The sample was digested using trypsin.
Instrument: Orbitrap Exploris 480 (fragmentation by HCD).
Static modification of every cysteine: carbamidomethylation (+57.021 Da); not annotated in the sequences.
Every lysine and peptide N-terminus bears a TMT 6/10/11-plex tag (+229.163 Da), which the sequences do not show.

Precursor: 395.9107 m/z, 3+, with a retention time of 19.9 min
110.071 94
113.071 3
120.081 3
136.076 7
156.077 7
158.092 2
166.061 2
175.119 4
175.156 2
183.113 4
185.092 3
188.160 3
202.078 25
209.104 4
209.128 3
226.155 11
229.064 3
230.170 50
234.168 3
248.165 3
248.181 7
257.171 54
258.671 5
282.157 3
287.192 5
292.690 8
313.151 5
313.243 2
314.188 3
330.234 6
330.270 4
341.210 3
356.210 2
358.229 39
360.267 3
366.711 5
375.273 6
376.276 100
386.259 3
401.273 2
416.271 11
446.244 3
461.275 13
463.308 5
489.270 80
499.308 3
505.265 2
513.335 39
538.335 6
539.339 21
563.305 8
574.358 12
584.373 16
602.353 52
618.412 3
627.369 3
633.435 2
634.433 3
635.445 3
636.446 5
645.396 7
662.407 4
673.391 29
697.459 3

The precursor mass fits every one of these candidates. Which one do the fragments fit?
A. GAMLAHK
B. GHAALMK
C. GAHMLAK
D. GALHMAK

A: GAMLAHK.

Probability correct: 0.99
Fragment matches: 376.276 y1+ | 110.071 imm(H) | 489.270 b3+ | 257.171 y2++ | 602.353 b4+ | 230.170 intact tag | 358.229 b2+ | 513.335 y2+ | 673.391 b5+ | 584.373 y3+ | 461.275 a3+ | 574.358 a4+ | 292.690 y3++ | 645.396 a5+ | 330.234 a2+ | 287.192 b1+ | 209.104 internal AH | 697.459 y4+